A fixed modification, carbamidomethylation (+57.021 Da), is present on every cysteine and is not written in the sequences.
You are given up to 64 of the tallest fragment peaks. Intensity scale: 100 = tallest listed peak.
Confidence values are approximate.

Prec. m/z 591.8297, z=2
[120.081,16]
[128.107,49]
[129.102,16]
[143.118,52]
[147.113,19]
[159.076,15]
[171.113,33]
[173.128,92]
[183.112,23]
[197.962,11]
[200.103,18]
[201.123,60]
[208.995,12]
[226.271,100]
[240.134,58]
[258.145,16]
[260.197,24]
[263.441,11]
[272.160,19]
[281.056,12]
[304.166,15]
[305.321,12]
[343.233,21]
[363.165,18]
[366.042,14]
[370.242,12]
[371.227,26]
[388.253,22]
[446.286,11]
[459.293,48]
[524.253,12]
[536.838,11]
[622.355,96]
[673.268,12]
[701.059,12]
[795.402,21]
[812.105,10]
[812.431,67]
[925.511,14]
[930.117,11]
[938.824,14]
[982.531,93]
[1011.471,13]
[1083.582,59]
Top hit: VTGLW[Trp->Kynurenin]YAQLK
Posterior probability: 0.90
Other candidates: -
Formula: C56H87N13O15 | Calculated mass: 1181.6445 Da | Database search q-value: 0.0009 | Precursor neutral mass: 1181.645 Da | Order not shown by the fragments: none
Labelled peaks:
[120.081,16] ?
[128.107,49] ?
[129.102,16] y1-H2O
[143.118,52] internal GL-CO
[147.113,19] y1
[159.076,15] internal TG
[171.113,33] internal GL
[173.128,92] a2
[183.112,23] b2-H2O
[197.962,11] ?
[200.103,18] internal AQ
[201.123,60] b2
[208.995,12] ?
[226.271,100] ?
[240.134,58] b3-H2O
[258.145,16] b3
[260.197,24] y2
[263.441,11] ?
[272.160,19] internal TGL
[281.056,12] ?
[304.166,15] internal LW[Trp->Kynurenin]
[305.321,12] ?
[343.233,21] a4
[363.165,18] internal YAQ
[366.042,14] ?
[370.242,12] y3-H2O
[371.227,26] b4
[388.253,22] y3
[446.286,11] ?
[459.293,48] y4
[524.253,12] internal GLW[Trp->Kynurenin]Y
[536.838,11] ?
[622.355,96] y5
[673.268,12] ?
[701.059,12] ?
[795.402,21] b7
[812.105,10] ?
[812.431,67] y6
[925.511,14] y7
[930.117,11] ?
[938.824,14] ?
[982.531,93] y8
[1011.471,13] ?
[1083.582,59] y9

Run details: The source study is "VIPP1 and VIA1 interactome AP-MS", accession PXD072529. Species listed for the study: Synechocystis sp. PCC 6803 and Chlamydomonas reinhardtii. Experimental condition: extract: co-immunoprecipitation eluate, in-gel trypsin digest. Enzymatic digestion was performed using trypsin. Fragmentation technique: HCD.